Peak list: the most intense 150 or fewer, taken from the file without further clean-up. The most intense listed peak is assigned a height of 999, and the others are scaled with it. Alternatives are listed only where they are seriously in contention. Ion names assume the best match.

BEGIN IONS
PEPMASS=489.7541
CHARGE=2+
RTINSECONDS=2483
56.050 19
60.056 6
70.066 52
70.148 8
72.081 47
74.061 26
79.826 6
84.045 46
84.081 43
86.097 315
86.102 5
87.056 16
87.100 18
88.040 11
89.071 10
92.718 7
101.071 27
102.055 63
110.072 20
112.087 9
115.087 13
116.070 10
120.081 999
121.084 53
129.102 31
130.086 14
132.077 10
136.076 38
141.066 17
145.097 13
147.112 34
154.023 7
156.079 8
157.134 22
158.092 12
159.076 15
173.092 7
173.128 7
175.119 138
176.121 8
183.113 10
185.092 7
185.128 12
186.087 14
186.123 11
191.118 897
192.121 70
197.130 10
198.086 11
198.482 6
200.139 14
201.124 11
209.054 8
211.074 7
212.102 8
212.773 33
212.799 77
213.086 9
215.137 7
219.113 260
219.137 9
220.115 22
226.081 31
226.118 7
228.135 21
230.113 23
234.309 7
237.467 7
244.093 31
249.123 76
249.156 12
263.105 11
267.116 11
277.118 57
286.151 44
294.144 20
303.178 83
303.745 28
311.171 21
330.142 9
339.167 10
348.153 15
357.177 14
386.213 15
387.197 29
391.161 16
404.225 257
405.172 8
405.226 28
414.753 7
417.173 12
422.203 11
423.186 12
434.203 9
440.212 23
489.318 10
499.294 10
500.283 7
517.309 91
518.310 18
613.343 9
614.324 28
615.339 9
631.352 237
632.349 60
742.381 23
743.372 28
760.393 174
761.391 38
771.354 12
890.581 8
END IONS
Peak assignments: imm. F 120.081, a(2) 191.118, imm. L/I 86.097, b(2) 219.113, y(3) 404.225, y(5) 631.352, y(6) 760.393, y(1) 175.119, y(4) 517.309, y(2) 303.178, int FE-CO 249.123, a(2) isotope 192.121, imm. E 102.055, int FE 277.118, imm. F isotope 121.084, imm. E-H2O 84.045, y(2)-NH3 286.151, y(6) isotope 761.391, int EN 244.093, int EN-H2O 226.081, y(3)-NH3 387.197, y(6)-NH3 743.372, y(3) isotope 405.226, y(5)-NH3 614.324, imm. Q 101.071, imm. T 74.061, int TQ 230.113, y(6)-H2O 742.381, b(2) isotope 220.115, int NL 228.135, y(4) isotope 518.310, imm. L/I isotope 87.100, imm. N 87.056, int FEN 391.161, b(3) 348.153, y(3)-H2O 386.213, int NL-CO 200.139, int ENL 357.177, y(1)-NH3 158.092, int ENL-H2O 339.167, y(4)-H2O 499.294, int LT-H2O 197.130, b(3)-H2O 330.142, imm. R-NH3 112.087, y(5)-H2O 613.343, int TQ-H2O 212.102, y(1) isotope 176.121, y(4)-NH3 500.283, int LT 215.137
What it could be: {"AFENLTQR": 0.99}
Molecular formula: C42H67N13O14 | Precursor mass error: +0.6 ppm | Cleavages seen: 6 of 7 | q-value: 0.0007 | From protein: Signal recognition particle protein (ffh, A0ABN9YNE9) | Location: 11-18 | Precursor neutral mass: 977.494 Da | Cleavage: one end was not made by the enzyme

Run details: Origin (species): Fructobacillus tropaeoli. The sample: strain: CRL 2034; material: cell-free extract; medium: MRSf; time: 24 h growth; extract: size-exclusion chromatography selenium peak fraction, trypsin digest. Protein digestion was performed with trypsin. Acquisition details: instrument Q Exactive HF, fragmentation HCD.